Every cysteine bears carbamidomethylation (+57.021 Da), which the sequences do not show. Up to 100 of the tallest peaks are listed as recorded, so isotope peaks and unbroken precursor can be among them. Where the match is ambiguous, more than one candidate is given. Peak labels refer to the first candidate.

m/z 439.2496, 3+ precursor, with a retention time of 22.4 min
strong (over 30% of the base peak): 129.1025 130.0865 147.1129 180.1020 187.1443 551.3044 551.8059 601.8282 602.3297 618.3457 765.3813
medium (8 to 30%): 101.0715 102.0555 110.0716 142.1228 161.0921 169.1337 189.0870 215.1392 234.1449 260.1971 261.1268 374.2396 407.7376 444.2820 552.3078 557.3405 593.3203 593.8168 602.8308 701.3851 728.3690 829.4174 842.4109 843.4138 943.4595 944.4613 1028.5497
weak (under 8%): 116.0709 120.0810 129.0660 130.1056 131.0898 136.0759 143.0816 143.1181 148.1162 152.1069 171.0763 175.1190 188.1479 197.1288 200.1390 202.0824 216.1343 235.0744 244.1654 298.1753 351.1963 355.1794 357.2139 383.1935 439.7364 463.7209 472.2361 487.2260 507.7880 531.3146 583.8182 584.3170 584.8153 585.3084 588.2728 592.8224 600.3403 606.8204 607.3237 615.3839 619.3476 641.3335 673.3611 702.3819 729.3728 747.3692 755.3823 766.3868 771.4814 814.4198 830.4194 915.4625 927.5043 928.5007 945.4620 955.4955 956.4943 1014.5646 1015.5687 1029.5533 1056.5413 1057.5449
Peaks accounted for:
* 147.1129 = y1 +K
* 260.1971 = y2 +L
* 374.2396 = y3 +N
* 615.3839 = y5 +LQ
* 771.4814 = y6 +R
* 1014.5646 = y8 +NE
* 507.7880 = y8(2+)
* 551.3044 = y9(2+) +S
* 601.8282 = y10(2+) +T
* 215.1392 = b2 +IT
* 1056.5413 = b9
* 129.1025 = y1-18
* 130.0865 = y1-17
* 357.2139 = y3-17
* 592.8224 = y10-18(2+)
* 593.3203 = y10-17(2+)
* 197.1288 = b2-18
* 187.1443 = a2
* 1028.5497 = a9
* 487.2260 = int SNER
* 101.0715 = imm(Q)
* 102.0555 = imm(E)
* 130.1056 = y1-18 M+1
* 131.0898 = y1-17 M+1
* 148.1162 = y1 M+1
* 188.1479 = a2 M+1
* 551.8059 = y9(2+) M+1
* 552.3078 = y9(2+) M+2
* 593.8168 = y10-17(2+) M+1
* 602.3297 = y10(2+) M+1
* 602.8308 = y10(2+) M+2
* 1015.5687 = y8 M+1
* 1029.5533 = a9 M+1
* 1057.5449 = b9 M+1
Proposed peptides:
* ITSNERLQNLK	secure
PTMs: none
Formula: C55H98N18O19
Calculated mass: 1314.7256 Da
Taxon: Sparus aurata
Neutral mass: 1314.727 Da
Order taken from the database: N4-E5, L7-Q8

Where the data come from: Sample origin: Sparus aurata. Conditions of this sample: material: skin mucus; treatment: hypoxia. The enzyme used for digestion was trypsin. Spectra were acquired on Q Exactive.